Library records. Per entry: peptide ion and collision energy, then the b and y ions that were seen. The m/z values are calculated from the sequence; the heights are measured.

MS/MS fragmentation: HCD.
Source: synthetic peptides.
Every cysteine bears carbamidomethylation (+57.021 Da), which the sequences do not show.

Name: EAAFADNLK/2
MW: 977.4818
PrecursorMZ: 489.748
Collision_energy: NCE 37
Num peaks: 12
147.11 17 y1+
201.09 26 b2+
260.20 20 y2+
272.12 5 b3+
354.19 5 y6++
374.24 30 y3+
419.19 1 b4+
489.27 40 y4+
560.30 100 y5+
707.37 32 y6+
778.41 17 y7+
849.45 2 y8+

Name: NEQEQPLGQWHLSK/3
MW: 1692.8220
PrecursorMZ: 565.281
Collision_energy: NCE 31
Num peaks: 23
147.11 11 y1+
234.14 26 y2+
244.09 28 b2+
335.69 1 y5++
347.23 19 y3+
372.15 17 b3+
428.23 16 y7++
484.29 23 y4+
484.77 8 y8++
501.19 13 b4+
533.30 100 y9++
597.32 4 y10++
629.25 21 b5+
661.85 4 y11++
670.37 27 y5+
725.88 7 y12++
726.31 1 b6+
798.43 8 y6+
839.39 2 b7+
855.45 83 y7+
968.53 17 y8+
1065.58 76 y9+
1193.64 2 y10+

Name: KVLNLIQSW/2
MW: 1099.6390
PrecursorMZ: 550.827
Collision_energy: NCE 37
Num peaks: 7
205.10 100 y1+
292.13 80 y2+
341.25 7 b3+
455.30 14 b4+
568.38 49 b5+
681.47 27 b6+
809.52 10 b7+

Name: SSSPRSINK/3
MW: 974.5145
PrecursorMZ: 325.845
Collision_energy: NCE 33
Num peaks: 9
147.11 100 y1+
175.07 72 b2+
261.16 43 y2+
357.72 52 y6++
401.23 41 y7++
444.75 21 y8++
461.27 18 y4+
515.26 38 b5+
714.43 78 y6+